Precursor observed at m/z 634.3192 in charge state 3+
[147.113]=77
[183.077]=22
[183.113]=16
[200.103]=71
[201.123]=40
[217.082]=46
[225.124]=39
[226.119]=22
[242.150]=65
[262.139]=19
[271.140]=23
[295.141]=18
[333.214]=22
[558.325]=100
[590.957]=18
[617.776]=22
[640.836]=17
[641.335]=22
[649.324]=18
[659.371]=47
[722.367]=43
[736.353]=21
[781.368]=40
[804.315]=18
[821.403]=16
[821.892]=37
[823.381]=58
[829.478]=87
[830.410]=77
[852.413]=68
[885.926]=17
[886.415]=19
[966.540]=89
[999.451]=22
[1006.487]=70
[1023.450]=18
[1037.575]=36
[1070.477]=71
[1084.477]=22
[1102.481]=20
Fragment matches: 147.11 y1 +K, 333.21 y3 +SV, 558.33 y5 +PQ, 659.37 y6 +T, 829.48 y8 +GI, 966.54 y9 +H, 1037.58 y10 +A, 640.84 y12 2+ +NE, 722.37 y13 2+ +Y, 830.41 y15 2+ +SE, 242.15 b2 +IQ, 821.40 y15-H2O 2+, 821.89 y15-NH3 2+, 885.93 y16-NH3 2+, 225.12 b2-NH3, 217.08 internal SE, 226.12 internal PQ, 641.34 y12 2+ isotope
Match: IQSEYNEAHGITPQSVK (confidence 0.99)
Modifications: none
Calculated monoisotopic mass: 1899.9327 Da
Mass error: +1.6 ppm
Matched intensity: 55%
Backbone bonds with an ion: 10 of 16
From protein: UvrABC system protein B (uvrB, Q6MKS1)
Residues: 632-648
Likely also present: AQAM[Oxidation]AYDQIDK (2+), giving 200.10 b2, 262.14 y2, 271.14 b3, 781.37 y6, 852.41 y7, 999.45 y8, 1070.48 y9

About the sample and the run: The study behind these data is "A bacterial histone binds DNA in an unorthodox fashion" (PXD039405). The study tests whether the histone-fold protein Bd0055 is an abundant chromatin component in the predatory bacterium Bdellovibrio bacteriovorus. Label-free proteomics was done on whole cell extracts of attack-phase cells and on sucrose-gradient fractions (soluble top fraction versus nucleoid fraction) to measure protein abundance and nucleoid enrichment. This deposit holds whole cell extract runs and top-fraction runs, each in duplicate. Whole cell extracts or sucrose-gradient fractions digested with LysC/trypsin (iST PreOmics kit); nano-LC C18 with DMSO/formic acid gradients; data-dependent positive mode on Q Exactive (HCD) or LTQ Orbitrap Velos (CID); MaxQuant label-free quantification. Sample details: organism: Bdellovibrio bacteriovorus; material: cells; extract: whole cell extract; method: Q Exactive, HCD, 120 min gradient. The proteins were cleaved with trypsin. Peptides were fragmented with HCD.